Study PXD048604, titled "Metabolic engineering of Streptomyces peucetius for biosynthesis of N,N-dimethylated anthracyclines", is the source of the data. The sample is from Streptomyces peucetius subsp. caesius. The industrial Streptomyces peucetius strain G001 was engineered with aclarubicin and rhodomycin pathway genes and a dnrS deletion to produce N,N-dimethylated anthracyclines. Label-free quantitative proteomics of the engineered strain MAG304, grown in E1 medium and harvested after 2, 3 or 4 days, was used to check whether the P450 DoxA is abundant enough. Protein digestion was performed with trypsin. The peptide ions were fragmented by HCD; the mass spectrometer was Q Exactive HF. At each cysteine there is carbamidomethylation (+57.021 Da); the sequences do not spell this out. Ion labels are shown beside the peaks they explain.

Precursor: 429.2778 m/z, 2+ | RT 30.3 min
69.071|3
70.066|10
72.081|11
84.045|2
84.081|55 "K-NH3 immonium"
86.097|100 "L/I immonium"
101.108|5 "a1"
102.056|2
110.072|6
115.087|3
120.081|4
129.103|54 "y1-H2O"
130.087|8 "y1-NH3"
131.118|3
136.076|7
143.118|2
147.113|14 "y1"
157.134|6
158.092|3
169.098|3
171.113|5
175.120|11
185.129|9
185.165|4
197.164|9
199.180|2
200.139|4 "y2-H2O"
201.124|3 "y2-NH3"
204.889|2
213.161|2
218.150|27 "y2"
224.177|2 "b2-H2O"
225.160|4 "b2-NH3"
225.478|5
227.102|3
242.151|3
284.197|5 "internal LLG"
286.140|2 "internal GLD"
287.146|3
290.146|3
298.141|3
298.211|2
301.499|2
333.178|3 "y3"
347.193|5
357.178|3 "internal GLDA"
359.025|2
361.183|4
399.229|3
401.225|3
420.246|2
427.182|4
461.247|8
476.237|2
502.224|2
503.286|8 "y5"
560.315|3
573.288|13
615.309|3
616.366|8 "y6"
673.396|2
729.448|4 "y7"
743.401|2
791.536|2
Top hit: KLLGLDAK - 99%
Modified residues: none
Formula: C39H72N10O11
Backbone bonds with an ion: 6 of 7
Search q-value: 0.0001
From protein: Zinc-dependent metalloprotease (OGH68_20405, A0ABY6I997)
Location: 320-327
Measured neutral mass: 856.541 Da
Residues the ladder does not order: G4-L5